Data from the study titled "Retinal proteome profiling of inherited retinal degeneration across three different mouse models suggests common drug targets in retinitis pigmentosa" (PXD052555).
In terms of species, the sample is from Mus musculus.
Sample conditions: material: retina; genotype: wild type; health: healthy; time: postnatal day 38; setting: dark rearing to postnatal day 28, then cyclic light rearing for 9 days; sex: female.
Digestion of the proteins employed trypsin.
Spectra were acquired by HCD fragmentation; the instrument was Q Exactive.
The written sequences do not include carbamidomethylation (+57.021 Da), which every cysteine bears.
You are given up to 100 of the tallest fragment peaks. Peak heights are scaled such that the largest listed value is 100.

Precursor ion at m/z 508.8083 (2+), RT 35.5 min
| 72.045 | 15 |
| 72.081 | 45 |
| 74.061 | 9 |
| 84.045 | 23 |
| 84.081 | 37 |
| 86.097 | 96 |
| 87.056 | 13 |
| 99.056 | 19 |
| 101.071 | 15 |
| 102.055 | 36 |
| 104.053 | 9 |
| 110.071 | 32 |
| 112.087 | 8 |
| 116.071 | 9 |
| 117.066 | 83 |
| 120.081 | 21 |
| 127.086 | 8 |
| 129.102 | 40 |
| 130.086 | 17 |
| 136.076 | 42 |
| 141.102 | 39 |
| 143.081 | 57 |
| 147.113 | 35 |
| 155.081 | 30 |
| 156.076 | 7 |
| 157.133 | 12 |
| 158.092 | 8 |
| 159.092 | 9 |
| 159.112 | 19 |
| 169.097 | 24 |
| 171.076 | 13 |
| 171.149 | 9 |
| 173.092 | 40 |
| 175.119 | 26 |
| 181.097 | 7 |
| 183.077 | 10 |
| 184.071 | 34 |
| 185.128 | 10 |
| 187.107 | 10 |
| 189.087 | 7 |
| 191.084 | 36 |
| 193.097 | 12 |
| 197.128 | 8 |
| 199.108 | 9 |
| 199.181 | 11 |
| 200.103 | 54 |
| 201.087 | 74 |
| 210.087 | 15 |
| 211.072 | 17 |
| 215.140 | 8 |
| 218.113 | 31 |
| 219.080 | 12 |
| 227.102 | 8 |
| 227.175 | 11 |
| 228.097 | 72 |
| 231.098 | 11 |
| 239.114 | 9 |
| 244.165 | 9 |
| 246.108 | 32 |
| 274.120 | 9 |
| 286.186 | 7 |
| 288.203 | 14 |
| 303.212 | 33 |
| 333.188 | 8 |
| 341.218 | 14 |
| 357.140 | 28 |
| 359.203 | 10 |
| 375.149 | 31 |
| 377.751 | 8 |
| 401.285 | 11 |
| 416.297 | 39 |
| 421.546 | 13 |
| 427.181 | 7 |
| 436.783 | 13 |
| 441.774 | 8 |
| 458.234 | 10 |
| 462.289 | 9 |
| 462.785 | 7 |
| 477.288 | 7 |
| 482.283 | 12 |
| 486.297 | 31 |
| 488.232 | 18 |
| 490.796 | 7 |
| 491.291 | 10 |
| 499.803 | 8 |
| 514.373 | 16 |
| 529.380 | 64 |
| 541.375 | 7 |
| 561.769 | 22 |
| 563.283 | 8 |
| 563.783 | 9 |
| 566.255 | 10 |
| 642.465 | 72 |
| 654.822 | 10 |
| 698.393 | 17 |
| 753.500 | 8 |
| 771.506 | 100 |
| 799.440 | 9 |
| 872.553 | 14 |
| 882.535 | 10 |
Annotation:
* 175.119 = y1 +R
* 288.203 = y2 +I
* 416.297 = y3 +K
* 529.380 = y4 +L
* 642.465 = y5 +L
* 375.149 = b4
* 488.232 = b5 +L
* 158.092 = y1-NH3
* 357.140 = b4-H2O
* 189.087 = a2
* 499.803 = precursor-H2O++
* 74.061 = Imm-T
* 84.081 = Imm-K-NH3
* 86.097 = Imm-L/I
* 112.087 = Imm-R-NH3
Candidates:
1. DTASLLKIR	firm
Calculated monoisotopic mass: 1015.6026 Da
Mass error: -0.5 ppm
Share of listed intensity explained: 21%
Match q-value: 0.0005
Protein: Ankyrin repeat domain-containing protein 26 (Ankrd26, Q811D2)
Protein positions: 693-701
Species: Mus musculus
Observed mass: 1015.602 Da
Order not fixed by the main ion series: D1-S4